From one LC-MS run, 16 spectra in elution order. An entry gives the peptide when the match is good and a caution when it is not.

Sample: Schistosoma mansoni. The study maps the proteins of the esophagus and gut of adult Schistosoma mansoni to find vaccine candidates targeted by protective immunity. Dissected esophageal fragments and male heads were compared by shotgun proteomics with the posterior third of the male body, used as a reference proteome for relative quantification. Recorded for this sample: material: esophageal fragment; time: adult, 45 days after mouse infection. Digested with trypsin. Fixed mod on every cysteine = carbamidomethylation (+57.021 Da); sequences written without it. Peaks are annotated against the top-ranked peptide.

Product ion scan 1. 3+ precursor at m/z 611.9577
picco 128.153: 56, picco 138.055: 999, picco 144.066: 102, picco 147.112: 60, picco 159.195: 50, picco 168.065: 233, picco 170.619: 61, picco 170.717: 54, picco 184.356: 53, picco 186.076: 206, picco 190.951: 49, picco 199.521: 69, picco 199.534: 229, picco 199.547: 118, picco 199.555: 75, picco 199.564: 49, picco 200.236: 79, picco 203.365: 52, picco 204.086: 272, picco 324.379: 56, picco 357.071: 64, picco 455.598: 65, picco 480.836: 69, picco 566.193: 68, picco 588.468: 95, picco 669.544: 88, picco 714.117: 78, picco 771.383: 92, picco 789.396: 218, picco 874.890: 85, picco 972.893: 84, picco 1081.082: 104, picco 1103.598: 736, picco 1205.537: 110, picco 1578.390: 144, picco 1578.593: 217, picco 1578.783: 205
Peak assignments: no ion series assigned
Possible identities: unknown

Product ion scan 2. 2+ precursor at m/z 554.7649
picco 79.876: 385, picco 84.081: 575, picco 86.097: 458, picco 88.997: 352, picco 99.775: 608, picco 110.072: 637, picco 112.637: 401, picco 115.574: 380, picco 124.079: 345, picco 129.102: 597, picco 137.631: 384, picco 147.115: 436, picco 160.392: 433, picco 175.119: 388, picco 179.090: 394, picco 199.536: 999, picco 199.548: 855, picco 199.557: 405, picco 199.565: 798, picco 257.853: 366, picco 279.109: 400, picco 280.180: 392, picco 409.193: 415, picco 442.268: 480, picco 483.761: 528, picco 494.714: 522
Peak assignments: no ion series assigned
Possible identities: unassigned

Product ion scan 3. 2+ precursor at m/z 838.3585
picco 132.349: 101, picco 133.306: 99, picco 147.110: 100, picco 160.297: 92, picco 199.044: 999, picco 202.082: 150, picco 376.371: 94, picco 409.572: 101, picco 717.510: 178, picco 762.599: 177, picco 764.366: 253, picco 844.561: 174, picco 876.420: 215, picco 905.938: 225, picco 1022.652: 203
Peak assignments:
* 764.366 = y6
* 202.082 = b2 +SN
Possible identities:
#1 SNNSNSGNHSTWQSR (about even)

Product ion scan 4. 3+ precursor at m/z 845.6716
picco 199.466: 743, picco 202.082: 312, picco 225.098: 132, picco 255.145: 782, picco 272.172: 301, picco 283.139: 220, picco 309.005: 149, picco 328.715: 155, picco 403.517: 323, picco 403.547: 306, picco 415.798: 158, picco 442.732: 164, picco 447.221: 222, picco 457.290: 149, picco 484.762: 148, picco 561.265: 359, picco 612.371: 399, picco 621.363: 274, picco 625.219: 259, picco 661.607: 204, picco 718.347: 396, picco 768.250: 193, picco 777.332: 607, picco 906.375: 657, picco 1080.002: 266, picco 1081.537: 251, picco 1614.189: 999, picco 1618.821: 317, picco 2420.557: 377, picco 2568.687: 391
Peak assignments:
* 447.221 = y4
* 561.265 = y5 +N
* 777.332 = y7 +TD
* 906.375 = y8 +E
* 202.082 = b3 +GGS
* 283.139 = b4-18
Possible identities:
#1 GGSVTDGDAHEDTSNGEETDNGNEK (about even)

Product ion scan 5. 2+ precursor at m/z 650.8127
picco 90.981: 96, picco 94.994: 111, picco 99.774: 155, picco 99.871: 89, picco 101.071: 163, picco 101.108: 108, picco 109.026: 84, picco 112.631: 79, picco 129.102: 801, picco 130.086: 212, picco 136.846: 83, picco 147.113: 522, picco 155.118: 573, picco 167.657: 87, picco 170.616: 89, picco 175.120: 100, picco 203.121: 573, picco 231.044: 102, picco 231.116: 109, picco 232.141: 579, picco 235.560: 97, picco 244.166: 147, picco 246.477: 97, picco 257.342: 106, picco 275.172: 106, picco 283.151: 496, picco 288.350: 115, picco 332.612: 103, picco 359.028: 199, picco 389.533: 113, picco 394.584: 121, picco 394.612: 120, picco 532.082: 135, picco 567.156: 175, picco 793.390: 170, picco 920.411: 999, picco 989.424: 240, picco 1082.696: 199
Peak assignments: no ion series assigned
Possible identities: none found

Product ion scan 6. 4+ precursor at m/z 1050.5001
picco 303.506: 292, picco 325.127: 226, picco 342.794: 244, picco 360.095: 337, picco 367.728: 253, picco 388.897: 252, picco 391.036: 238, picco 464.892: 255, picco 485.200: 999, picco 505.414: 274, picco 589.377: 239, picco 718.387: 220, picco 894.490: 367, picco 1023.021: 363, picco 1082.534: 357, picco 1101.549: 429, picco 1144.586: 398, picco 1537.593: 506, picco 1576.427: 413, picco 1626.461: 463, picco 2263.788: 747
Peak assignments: no ion series assigned
Possible identities: unknown

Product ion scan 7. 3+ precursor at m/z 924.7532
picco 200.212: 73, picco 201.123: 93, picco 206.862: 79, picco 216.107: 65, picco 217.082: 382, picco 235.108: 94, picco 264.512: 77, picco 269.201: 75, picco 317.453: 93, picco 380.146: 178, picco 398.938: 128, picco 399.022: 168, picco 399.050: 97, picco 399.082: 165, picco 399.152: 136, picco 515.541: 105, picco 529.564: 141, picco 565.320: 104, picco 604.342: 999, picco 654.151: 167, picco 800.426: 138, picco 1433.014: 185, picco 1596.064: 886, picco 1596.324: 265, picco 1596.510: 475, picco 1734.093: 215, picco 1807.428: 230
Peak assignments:
* 604.342 = y6
* 217.082 = b2 +SE
* 380.146 = b3 +Y
* 800.426 = y8-18
Possible identities:
#1 SEYACLSALDNDEADRSGVDLGTTGR (about even)

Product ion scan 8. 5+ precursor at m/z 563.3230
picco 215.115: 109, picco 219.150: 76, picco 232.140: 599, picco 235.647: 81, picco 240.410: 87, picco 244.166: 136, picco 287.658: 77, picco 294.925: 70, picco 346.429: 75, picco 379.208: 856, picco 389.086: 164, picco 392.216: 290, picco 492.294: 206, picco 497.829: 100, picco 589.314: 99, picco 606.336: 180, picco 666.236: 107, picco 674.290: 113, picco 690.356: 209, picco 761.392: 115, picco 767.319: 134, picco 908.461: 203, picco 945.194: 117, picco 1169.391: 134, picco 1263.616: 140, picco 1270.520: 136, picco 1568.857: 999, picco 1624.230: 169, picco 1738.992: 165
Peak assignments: no ion series assigned
Possible identities: unidentified

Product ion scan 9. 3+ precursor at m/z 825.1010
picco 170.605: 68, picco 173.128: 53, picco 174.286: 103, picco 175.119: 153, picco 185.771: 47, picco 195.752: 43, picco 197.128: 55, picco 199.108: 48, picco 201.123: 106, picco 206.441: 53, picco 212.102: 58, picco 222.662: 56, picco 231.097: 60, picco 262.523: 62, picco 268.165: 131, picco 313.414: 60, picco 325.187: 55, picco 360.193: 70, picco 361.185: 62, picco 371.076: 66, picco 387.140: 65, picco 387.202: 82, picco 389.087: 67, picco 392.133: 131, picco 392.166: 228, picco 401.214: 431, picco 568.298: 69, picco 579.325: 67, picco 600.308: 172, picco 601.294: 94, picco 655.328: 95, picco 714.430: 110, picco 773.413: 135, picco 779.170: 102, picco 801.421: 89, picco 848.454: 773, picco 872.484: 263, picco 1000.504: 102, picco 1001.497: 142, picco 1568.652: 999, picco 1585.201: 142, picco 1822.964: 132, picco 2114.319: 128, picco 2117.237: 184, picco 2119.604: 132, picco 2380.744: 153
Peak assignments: no ion series assigned
Possible identities: no reliable match

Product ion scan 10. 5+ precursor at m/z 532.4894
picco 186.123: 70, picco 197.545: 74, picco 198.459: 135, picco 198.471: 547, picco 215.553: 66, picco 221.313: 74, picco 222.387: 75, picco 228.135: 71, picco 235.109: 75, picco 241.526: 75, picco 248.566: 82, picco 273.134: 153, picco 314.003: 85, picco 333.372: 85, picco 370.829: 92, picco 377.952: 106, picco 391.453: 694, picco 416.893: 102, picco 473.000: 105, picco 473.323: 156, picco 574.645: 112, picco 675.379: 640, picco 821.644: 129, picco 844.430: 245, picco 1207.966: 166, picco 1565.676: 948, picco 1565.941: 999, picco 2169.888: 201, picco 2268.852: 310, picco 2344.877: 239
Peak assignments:
* 473.323 = y4
* 675.379 = y6 +SD
* 844.430 = b7
* 186.123 = a2
Possible identities:
#1 NVRPDYVKAIWDIINWSDVAKR (about even)

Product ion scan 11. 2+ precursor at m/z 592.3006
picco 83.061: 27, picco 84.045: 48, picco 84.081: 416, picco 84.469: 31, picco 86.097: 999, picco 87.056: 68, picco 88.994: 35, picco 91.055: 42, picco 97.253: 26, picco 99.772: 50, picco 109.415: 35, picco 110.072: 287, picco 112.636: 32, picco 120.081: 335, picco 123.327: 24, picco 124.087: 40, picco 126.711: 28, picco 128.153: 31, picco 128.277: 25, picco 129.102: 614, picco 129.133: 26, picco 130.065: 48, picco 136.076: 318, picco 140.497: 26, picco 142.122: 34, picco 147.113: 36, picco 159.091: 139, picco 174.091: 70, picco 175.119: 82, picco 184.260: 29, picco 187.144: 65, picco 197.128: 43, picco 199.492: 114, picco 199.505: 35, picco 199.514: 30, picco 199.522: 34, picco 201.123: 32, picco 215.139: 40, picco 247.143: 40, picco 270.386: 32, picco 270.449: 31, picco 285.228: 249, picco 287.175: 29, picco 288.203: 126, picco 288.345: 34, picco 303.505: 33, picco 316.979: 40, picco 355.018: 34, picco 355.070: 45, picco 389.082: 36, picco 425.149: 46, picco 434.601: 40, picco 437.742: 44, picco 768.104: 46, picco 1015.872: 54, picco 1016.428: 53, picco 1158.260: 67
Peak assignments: no ion series assigned
Possible identities: unassigned

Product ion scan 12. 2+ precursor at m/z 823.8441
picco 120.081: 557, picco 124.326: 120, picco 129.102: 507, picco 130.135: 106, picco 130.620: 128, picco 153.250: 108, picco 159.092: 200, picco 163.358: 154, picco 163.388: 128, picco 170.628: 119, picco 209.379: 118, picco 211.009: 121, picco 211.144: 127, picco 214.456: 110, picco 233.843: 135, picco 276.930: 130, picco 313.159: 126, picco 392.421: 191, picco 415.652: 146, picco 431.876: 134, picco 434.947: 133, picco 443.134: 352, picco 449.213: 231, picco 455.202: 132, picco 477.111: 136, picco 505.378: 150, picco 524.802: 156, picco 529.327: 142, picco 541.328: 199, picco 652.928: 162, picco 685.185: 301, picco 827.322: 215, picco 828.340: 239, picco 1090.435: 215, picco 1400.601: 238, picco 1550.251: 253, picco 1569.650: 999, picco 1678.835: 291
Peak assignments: no ion series assigned
Possible identities: no confident match

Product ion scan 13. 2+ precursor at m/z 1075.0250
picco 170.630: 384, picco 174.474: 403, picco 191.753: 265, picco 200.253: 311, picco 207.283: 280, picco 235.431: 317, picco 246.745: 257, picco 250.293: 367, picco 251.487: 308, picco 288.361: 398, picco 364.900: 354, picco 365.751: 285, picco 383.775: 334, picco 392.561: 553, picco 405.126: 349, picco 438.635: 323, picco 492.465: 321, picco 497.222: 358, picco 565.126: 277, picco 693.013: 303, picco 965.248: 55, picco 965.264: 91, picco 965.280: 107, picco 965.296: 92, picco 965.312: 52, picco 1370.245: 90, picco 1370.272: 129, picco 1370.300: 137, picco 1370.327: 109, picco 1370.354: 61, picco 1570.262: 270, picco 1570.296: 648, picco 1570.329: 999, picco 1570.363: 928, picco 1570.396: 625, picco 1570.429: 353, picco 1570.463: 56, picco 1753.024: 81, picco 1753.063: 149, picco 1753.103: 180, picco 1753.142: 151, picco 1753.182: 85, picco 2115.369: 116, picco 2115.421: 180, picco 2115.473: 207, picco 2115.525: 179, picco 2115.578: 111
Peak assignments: no ion series assigned
Possible identities: no peptide assigned

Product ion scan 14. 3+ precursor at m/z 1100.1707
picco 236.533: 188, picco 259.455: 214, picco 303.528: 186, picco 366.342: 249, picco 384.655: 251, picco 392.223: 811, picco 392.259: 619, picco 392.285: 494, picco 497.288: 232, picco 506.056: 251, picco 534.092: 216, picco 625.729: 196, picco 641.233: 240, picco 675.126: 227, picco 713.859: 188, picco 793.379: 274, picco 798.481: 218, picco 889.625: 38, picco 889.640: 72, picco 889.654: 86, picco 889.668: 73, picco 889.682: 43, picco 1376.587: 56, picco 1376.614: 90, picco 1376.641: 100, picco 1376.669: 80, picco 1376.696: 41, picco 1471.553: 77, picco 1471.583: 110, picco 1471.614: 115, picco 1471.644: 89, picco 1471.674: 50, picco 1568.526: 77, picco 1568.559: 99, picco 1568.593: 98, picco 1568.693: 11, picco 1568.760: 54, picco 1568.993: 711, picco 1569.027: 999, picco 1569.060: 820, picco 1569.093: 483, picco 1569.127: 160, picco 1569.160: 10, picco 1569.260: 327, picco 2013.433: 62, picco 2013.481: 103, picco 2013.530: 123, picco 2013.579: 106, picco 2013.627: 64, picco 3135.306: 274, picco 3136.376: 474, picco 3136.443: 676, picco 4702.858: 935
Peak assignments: no ion series assigned
Possible identities: no confident match

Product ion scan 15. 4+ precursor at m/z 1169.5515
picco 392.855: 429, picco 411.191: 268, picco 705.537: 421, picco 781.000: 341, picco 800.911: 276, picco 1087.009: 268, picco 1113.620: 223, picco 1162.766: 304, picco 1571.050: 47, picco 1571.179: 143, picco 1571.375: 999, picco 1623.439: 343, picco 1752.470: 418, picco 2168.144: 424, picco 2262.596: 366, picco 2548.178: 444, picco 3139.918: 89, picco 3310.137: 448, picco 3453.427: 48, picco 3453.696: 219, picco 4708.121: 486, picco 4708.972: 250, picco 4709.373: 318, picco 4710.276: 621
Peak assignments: no ion series assigned
Possible identities: no confident match

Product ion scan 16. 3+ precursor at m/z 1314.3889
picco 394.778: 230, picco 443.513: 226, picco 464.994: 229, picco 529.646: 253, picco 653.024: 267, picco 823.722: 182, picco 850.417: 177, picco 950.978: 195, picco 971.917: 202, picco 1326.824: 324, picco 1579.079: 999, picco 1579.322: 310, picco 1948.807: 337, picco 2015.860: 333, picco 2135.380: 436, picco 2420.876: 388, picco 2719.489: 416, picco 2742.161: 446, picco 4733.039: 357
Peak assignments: no ion series assigned
Possible identities: none found